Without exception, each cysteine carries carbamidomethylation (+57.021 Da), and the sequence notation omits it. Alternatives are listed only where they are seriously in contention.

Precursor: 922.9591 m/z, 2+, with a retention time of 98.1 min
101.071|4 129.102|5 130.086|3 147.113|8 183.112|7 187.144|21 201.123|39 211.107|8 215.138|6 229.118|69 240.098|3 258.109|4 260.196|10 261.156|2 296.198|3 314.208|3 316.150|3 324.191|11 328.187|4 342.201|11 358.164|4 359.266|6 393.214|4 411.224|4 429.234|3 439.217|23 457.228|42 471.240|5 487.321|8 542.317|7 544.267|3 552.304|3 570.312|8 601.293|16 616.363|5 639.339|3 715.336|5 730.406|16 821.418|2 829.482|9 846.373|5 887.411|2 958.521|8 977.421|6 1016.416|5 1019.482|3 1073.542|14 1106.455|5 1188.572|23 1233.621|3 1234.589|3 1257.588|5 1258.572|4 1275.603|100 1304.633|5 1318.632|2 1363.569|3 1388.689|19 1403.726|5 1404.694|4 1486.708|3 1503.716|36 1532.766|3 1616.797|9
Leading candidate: EVIDISDDEVNEQVLK
Confidence: high, 99%
Chemical formula: C78H129N19O32 | Backbone bonds with an ion: 14 of 15 | Order taken from the database: E1-V2
Explained peaks:
101.071|4(immonium Q) 129.102|5(y1-H2O+) 130.086|3(y1-NH3+) 147.113|8(y1+) 183.112|7(unassigned) 187.144|21(unassigned) 201.123|39(a2+) 211.107|8(b2-H2O+) 215.138|6(unassigned) 229.118|69(b2+) 240.098|3(internal EQ-H2O) 258.109|4(internal EQ) 260.196|10(y2+) 261.156|2(unassigned) 296.198|3(unassigned) 314.208|3(a3+) 316.150|3(internal DIS) 324.191|11(b3-H2O+) 328.187|4(internal VID) 342.201|11(b3+) 358.164|4(unassigned) 359.266|6(y3+) 393.214|4(unassigned) 411.224|4(unassigned) 429.234|3(a4+) 439.217|23(b4-H2O+) 457.228|42(b4+) 471.240|5(unassigned) 487.321|8(y4+) 542.317|7(a5+) 544.267|3(unassigned) 552.304|3(b5-H2O+) 570.312|8(b5+) 601.293|16(unassigned) 616.363|5(y5+) 639.339|3(b6-H2O+) 715.336|5(unassigned) 730.406|16(y6+) 821.418|2(unassigned) 829.482|9(y7+) 846.373|5(unassigned) 887.411|2(unassigned) 958.521|8(y8+) 977.421|6(unassigned) 1016.416|5(unassigned) 1019.482|3(unassigned) 1073.542|14(y9+) 1106.455|5(unassigned) 1188.572|23(y10+) 1233.621|3(unassigned) 1234.589|3(unassigned) 1257.588|5(y11-H2O+) 1258.572|4(y11-NH3+) 1275.603|100(y11+) 1304.633|5(unassigned) 1318.632|2(unassigned) 1363.569|3(unassigned) 1388.689|19(y12+) 1403.726|5(unassigned) 1404.694|4(unassigned) 1486.708|3(unassigned) 1503.716|36(y13+) 1532.766|3(unassigned) 1616.797|9(y14+)

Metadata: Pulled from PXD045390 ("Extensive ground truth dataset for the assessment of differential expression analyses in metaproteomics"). Protein cleavage by trypsin. These are HCD spectra acquired on Orbitrap Exploris 480.